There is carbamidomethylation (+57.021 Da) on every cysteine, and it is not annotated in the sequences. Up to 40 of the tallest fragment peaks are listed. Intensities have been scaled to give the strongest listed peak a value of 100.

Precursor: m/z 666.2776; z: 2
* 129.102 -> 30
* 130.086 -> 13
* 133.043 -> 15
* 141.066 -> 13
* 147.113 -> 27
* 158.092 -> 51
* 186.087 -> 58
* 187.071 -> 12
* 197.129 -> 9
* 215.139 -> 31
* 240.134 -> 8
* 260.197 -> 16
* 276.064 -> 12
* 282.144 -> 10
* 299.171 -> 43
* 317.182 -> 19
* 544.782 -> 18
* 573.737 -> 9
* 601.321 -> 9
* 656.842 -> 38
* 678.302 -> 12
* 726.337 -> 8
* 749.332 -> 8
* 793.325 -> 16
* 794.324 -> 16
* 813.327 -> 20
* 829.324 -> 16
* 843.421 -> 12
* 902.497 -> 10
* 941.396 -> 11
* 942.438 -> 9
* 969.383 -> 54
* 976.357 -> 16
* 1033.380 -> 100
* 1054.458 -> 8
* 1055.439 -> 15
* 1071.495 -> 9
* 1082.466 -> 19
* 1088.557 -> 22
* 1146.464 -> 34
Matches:
* NALGM(ox)STDEM(diox)SK (0.35)
* something unlisted (0.65)
Fragment ions:
- 129.102: y1-H2O
- 130.086: y1-NH3
- 147.113: y1
- 158.092: a2
- 186.087: b2
- 282.144: b3-NH3
- 299.171: b3
- 573.737: y10++
- 829.324: y7
- 969.383: y9-CH4SO
- 976.357: y8
- 1033.380: y9
- 1082.466: y10-CH4SO
- 1146.464: y10

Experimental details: The peptides come from proteins digested with trypsin. For these spectra the fragmentation method was HCD.